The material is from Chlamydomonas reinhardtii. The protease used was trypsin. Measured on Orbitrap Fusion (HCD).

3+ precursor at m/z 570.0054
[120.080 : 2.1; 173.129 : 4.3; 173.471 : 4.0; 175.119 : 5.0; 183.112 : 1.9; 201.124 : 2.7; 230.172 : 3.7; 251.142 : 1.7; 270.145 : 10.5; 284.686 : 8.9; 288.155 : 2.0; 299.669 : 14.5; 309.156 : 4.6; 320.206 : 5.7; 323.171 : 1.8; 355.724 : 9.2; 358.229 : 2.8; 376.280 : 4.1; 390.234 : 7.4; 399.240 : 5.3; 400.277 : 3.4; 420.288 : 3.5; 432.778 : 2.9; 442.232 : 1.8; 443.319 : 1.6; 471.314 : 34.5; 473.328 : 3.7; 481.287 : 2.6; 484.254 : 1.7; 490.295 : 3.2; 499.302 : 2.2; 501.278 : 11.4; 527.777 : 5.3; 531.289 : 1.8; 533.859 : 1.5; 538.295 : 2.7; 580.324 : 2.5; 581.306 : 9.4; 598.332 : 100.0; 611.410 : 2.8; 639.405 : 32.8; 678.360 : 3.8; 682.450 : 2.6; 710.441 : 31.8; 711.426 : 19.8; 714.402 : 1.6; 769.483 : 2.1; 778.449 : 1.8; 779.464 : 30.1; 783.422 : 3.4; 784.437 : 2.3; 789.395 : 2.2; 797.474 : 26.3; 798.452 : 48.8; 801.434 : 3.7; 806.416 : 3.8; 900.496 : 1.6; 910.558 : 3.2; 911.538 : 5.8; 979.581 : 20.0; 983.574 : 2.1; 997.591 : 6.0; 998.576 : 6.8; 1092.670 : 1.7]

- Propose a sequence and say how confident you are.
  [TMT6plex]-GLAPAASLSLPPQTR
Match confidence: 0.99

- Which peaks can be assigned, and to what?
  173.129 → int. SL-CO
175.119 → y1
183.112 → int. SL-H2O
201.124 → int. SL
230.172 → tag ion
251.142 → y4++
270.145 → int. SLS-H2O
288.155 → int. SLS
299.669 → y5++
323.171 → int. PPQ
400.277 → b2
443.319 → a3
471.314 → b3
484.254 → y4-NH3
501.278 → y4
580.324 → y5-H2O
581.306 → y5-NH3
598.332 → y5
611.410 → a5
639.405 → b5
682.450 → a6
710.441 → b6
769.483 → a7
779.464 → b7-H2O
797.474 → b7
798.452 → y7
910.558 → b8
911.538 → y8
979.581 → b9-H2O
997.591 → b9
1092.670 → b10-H2O

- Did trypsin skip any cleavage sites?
  It has none.

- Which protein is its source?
  Chitinase (CHLRE_10g458350v5, A0A2K3DBP7), residues 4795 to 4809.